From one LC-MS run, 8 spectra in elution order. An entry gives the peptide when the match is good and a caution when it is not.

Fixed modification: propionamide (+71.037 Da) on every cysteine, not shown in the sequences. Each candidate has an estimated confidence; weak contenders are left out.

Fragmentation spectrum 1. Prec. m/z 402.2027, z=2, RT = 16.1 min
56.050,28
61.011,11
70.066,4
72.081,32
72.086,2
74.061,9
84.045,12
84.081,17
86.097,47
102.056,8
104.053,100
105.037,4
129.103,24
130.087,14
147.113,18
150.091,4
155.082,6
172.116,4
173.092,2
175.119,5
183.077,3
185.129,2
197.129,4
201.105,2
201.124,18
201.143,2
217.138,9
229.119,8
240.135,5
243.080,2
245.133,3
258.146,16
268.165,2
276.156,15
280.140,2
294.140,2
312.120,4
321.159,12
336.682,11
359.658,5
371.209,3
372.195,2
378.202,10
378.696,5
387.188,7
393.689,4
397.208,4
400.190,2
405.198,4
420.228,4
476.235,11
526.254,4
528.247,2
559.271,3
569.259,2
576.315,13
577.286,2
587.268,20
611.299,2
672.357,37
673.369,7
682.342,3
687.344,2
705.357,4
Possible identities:
  MLT[Dehydrated]AEEK - 0.90
Theoretical neutral mass: 802.3895 Da | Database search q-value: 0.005 | Species: Bos taurus
Annotated peaks: 84.045 [Imm-E-H2O] | 84.081 [Imm-K-NH3] | 86.097 [Imm-L/I] | 102.056 [Imm-E] | 104.053 [Imm-M] | 129.103 [y1-H2O+] | 130.087 [y1-NH3+] | 147.113 [y1+] | 155.082 [int(T[Dehydrated]A)] | 197.129 [int(LT[Dehydrated])] | 217.138 [a2+] | 245.133 [b2+] | 258.146 [y2-H2O+] | 268.165 [int(LT[Dehydrated]A)] | 276.156 [y2+] | 280.140 [y5++] | 336.682 [y6++] | 387.188 [y3-H2O+] | 393.689 [precursor-NH3++] | 397.208 [int(LT[Dehydrated]AE)] | 405.198 [y3+] | 476.235 [y4+] | 528.247 [b5+] | 559.271 [y5+] | 672.357 [y6+]

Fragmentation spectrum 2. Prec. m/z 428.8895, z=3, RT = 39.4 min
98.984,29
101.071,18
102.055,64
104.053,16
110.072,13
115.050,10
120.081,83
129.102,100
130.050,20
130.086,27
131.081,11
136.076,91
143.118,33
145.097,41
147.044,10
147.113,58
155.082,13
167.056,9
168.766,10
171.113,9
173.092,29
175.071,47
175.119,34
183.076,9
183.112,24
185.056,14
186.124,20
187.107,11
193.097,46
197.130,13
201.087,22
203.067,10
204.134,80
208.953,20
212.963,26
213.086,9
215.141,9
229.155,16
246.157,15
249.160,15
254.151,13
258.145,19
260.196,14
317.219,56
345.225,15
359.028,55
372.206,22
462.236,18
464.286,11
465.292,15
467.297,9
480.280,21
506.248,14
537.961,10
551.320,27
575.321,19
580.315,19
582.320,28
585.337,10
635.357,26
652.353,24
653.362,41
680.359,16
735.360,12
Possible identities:
  KESMGICFIGK as its M+1 isotope - 0.99
Theoretical neutral mass: 1282.6414 Da | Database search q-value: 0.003 | Species: Bos taurus
Annotated peaks: 102.055 [Imm-E] | 104.053 [Imm-M] | 120.081 [Imm-F] | 129.102 [y1-H2O+] | 130.086 [y1-NH3+] | 147.113 [y1+] | 173.092 [b3++] | 186.124 [y2-H2O+] | 187.107 [y2-NH3+] | 204.134 [y2+] | 258.145 [b2+] | 317.219 [y3+] | 464.286 [y4+]

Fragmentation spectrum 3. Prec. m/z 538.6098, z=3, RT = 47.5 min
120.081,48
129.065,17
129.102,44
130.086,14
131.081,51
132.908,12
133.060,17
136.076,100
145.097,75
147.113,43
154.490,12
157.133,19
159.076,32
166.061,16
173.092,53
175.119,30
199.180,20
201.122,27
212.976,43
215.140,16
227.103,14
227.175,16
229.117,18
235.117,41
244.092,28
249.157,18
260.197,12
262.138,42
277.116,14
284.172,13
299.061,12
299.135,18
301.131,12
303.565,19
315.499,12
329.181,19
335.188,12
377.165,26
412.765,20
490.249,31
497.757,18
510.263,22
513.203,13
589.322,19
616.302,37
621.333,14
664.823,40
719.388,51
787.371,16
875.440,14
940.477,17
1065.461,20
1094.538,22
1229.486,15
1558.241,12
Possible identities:
  TAIPHYDVQVIDDK - 0.99
Theoretical neutral mass: 1612.8097 Da | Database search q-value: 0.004 | Species: Bos taurus
Annotated peaks: 129.102 [y1-H2O+] | 130.086 [y1-NH3+] | 136.076 [Imm-Y] | 145.097 [a2+] | 147.113 [y1+] | 173.092 [b2+] | 262.138 [y2+] | 377.165 [y3+] | 490.249 [y4+] | 589.322 [y5+] | 616.302 [y10++] | 664.823 [y11++] | 1094.538 [y9+]

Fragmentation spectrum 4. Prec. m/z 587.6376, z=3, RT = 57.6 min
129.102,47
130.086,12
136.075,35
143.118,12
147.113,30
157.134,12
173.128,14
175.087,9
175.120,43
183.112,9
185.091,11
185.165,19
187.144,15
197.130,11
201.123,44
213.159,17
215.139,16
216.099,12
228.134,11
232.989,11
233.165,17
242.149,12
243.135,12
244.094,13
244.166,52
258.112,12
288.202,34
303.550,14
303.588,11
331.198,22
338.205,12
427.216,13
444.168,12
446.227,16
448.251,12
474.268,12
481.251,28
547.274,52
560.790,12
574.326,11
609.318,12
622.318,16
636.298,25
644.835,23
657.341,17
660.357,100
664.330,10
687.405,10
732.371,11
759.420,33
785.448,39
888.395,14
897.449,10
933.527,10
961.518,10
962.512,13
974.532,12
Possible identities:
  ETTIQAEDLVISESPK as its M+1 isotope - 0.90
Theoretical neutral mass: 1758.8887 Da | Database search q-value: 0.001 | Species: Bos taurus
Annotated peaks: 129.102 [y1-H2O+] | 130.086 [y1-NH3+] | 147.113 [y1+] | 244.166 [y2+] | 331.198 [y3+] | 427.216 [b4-H2O+] | 547.274 [y5+] | 660.357 [y6+] | 759.420 [y7+] | 888.395 [b8+]

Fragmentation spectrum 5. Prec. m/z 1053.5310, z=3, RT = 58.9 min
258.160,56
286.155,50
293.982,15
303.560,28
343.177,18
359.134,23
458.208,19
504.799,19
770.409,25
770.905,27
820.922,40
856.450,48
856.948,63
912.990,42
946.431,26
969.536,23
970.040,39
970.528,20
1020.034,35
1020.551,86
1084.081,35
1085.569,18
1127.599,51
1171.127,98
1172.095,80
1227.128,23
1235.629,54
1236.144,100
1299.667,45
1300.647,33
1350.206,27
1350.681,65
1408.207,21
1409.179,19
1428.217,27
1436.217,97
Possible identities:
  VWGDTQESSQTLLATSCGNVAPRPITTPR as its M+2 isotope - 0.99
Theoretical neutral mass: 3155.5670 Da | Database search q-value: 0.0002 | Species: Bos taurus
Annotated peaks: 258.160 [a2+] | 286.155 [b2+] | 343.177 [b3+] | 359.134 [int(WGD)] | 458.208 [b4+] | 504.799 [y9++] | 770.409 [y14++] | 770.905 [y14++ 13C] | 820.922 [y15++] | 856.450 [y16++] | 856.948 [y16++ 13C] | 912.990 [y17++] | 969.536 [y18++] | 970.040 [y18++ 13C] | 1084.081 [y20++] | 1127.599 [y21++] | 1171.127 [y22++] | 1227.128 [y23-NH3++] | 1235.629 [y23++] | 1299.667 [y24++] | 1350.206 [y25++] | 1436.217 [y27++]

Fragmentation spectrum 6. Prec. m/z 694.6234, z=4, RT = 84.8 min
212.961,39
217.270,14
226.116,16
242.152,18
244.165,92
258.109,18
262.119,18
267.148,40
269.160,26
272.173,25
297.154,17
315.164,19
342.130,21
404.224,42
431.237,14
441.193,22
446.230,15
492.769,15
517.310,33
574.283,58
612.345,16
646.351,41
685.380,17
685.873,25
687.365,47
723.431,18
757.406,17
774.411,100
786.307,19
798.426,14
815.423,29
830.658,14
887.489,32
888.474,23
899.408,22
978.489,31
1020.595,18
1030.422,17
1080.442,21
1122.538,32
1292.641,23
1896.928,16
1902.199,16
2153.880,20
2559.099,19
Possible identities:
  AGSVPSLAAGLLFGGLAGLGSYQLSQDPK as its M+1 isotope - 0.90
Theoretical neutral mass: 2773.4650 Da | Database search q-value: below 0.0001 | Species: Bos taurus
Annotated peaks: 242.152 [int(AGL)] | 244.165 [y2+] | 262.119 [int(FGG)] | 297.154 [b4-H2O+] | 315.164 [b4+] | 574.283 [y5+] | 687.365 [y6+] | 815.423 [y7+] | 978.489 [y8+] | 1122.538 [y10+] | 1292.641 [y12+]

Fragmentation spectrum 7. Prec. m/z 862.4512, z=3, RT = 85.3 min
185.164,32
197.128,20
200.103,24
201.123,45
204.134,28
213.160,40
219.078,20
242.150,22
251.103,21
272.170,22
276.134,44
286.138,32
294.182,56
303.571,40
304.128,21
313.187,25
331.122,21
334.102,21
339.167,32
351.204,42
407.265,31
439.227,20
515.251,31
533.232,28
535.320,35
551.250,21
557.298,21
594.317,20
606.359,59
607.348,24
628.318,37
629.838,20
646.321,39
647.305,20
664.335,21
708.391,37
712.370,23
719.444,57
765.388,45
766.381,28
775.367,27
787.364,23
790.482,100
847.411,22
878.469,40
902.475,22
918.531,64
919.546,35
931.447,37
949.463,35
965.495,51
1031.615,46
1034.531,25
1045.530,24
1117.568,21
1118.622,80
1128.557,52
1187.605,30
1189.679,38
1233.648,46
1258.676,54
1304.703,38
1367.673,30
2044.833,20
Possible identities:
  SSFQTIEGVIAM[Oxidation]DGTLQALAQIFK as its M+1 isotope - 0.99
Theoretical neutral mass: 2583.3254 Da | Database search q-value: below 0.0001 | Species: Bos taurus
Annotated peaks: 204.134 [y3++] | 286.138 [int(EGV)] | 294.182 [y2+] | 304.128 [b3-H2O+] | 313.187 [int(LQA)] | 407.265 [y3+] | 533.232 [b5-H2O+] | 535.320 [y4+] | 551.250 [b5+] | 606.359 [y5+] | 646.321 [b6-H2O+] | 647.305 [b6-NH3+] | 664.335 [b6+] | 719.444 [y6+] | 775.367 [b7-H2O+] | 790.482 [y7+] | 918.531 [y8+] | 931.447 [b9-H2O+] | 949.463 [b9+] | 1031.615 [y9+] | 1045.530 [b10-NH3+] | 1189.679 [y11+] | 1304.703 [y12+]

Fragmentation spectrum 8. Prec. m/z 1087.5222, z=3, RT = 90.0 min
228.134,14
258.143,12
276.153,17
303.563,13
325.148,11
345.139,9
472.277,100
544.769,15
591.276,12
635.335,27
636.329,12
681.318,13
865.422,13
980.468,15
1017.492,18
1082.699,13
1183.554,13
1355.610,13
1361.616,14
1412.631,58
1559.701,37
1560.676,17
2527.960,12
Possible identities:
  AYAGDIANQLASDAVQIFGGN[Deamidated]GFNTEYPVEK - 0.80
  AYAGDIANQLASDAVQIFGGNGFN[Deamidated]TEYPVEK - 0.10
The doubt is over which residue is modified.
Species: Bos taurus
Annotated peaks (best match): 228.134 [int(VQ)] | 258.143 [y2-H2O+] | 276.153 [y2+] | 345.139 [int(NTE)] | 472.277 [y4+] | 591.276 [b6+] | 635.335 [y5+] | 865.422 [y7+] | 1017.492 [b10+] | 1183.554 [y10+] | 1355.610 [y12+] | 1361.616 [b14+] | 1412.631 [y13+] | 1559.701 [y14+]

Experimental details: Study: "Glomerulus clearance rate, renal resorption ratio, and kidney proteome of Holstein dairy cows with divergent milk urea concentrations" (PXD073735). The sample analysed here came from Bos taurus. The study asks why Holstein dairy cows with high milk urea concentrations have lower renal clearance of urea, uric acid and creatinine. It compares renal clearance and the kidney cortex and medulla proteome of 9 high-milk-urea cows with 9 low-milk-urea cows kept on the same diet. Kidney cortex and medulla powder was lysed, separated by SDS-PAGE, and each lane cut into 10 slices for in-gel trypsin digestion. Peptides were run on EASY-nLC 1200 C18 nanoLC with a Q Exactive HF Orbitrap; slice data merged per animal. Sample details: strain: German Holstein; material: kidney cortex and medulla; medium: total mixed ration, 15% crude protein. Digested with trypsin. Spectra from Q Exactive HF.